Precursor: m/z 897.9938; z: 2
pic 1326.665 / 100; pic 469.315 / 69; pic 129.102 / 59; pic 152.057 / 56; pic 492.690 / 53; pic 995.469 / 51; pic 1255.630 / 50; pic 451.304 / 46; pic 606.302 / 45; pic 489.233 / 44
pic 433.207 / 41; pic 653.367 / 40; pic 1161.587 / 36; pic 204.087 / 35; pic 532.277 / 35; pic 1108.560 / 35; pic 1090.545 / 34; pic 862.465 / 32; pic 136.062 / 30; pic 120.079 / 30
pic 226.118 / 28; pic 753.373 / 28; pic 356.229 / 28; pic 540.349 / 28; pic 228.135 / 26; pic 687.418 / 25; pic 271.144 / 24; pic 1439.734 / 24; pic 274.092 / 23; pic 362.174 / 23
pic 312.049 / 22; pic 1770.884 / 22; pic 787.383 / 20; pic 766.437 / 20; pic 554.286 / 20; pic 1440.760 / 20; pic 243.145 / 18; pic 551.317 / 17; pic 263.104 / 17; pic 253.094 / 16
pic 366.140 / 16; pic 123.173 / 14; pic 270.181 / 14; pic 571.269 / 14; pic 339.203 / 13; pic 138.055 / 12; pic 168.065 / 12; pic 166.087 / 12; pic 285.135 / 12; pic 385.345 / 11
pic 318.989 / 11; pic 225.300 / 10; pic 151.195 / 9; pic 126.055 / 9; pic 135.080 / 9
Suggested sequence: LNKLAFLNQFHFGVF
Estimated confidence: very high
Chemical formula: C89H127N21O19; Monoisotopic mass: 1793.9617 Da; Explained intensity: 39%; Bonds covered: 9 of 14; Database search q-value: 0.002; Protein: V-type proton ATPase subunit d 1 (ATP6V0D1, P61421); Position in protein: 301-315; Measured neutral mass: 1793.973 Da; Stretches of unproven order: L1-N2, N8-Q9, H11-V14
Marked peaks: 166.087 -> y1; 606.302 -> y5; 753.373 -> y6; 995.469 -> y8; 1108.560 -> y9; 1255.630 -> y10; 1326.665 -> y11; 1439.734 -> y12; 228.135 -> b2; 356.229 -> b3; 469.315 -> b4; 540.349 -> b5; 687.418 -> b6; 339.203 -> b3-NH3; 451.304 -> b4-H2O; 120.079 -> immonium F

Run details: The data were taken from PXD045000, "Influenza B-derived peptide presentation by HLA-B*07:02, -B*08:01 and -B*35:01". The sample material stems from Homo sapiens. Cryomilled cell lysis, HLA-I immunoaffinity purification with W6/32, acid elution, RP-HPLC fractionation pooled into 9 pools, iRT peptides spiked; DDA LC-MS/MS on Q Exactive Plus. Sample details: strain: C1R.B*35:01; material: B-lymphoblastoid cells; genotype: transfected with HLA-B*35:01; treatment: uninfected; extract: HLA class I peptides immunopurified with W6/32 antibody; fraction: pool 2. Data were acquired on peptides that had not been treated with a protease.